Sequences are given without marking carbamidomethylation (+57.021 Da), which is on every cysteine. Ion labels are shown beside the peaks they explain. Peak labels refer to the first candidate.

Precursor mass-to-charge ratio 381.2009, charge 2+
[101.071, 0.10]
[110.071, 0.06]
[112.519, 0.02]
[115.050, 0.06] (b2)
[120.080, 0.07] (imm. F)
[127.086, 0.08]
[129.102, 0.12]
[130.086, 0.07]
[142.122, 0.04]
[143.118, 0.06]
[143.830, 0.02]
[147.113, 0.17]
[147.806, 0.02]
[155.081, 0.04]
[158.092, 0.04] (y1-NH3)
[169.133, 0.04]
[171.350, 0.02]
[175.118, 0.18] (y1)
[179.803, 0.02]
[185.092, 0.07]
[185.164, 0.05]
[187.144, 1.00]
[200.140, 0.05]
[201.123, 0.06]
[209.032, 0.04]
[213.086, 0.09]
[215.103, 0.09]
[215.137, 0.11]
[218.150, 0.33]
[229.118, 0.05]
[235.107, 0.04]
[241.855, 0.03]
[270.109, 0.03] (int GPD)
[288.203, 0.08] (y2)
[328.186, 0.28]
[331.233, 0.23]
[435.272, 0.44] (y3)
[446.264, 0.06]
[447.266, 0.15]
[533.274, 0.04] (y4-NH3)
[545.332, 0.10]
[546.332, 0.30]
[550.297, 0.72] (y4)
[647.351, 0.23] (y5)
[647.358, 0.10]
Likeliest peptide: GGPDFLR
Certainty: 0.95
Other candidates: none in contention
Elemental formula: C34H52N10O10
Calculated monoisotopic mass: 760.3868 Da
Explained intensity: 31%
Backbone bonds with an ion: 5 of 6
Observed mass: 760.387 Da

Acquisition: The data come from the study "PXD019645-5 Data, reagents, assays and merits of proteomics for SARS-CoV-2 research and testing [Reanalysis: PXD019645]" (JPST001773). Enzyme: trypsin. The peptides were measured on Orbitrap Fusion Lumos.